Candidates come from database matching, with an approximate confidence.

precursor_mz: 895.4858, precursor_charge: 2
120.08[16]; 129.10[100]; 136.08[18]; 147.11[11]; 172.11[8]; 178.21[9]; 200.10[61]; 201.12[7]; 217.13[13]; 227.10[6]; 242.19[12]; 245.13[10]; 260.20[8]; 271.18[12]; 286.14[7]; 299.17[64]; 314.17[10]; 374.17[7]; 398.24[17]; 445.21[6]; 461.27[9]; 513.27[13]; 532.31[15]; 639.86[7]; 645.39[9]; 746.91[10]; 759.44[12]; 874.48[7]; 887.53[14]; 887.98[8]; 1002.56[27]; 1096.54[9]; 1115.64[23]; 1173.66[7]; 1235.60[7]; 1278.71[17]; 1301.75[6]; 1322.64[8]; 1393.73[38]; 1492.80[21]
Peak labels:
147.11  y1
260.20  y2
461.27  y4
532.31  y5
645.39  y6
759.44  y7
887.53  y8
1002.56  y9
1115.64  y10
1278.71  y11
639.86  y11^2
1393.73  y12
1492.80  y13
746.91  y13^2
129.10  y1-H2O
242.19  y2-H2O
299.17  internal NLA
314.17  internal VVD
136.08  immonium Y
Best hit: [+42.0106]-GVVVDYIDKNLASNIK (99%)
PTMs: acetylation on the N-terminus
Calculated monoisotopic mass: 1788.9622 Da
Precursor mass error: -2.9 ppm
Backbone bonds with an ion: 12 of 15
Order not shown by the fragments: G1-V3, S13-N14

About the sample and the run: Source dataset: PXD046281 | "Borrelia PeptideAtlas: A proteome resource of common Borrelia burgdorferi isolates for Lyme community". The origin of the sample is Borreliella burgdorferi. Sample details: run type: fraction series; strain: B31-5A4; extract: total proteome, high pH reversed-phase fractionation; fraction: fraction 5.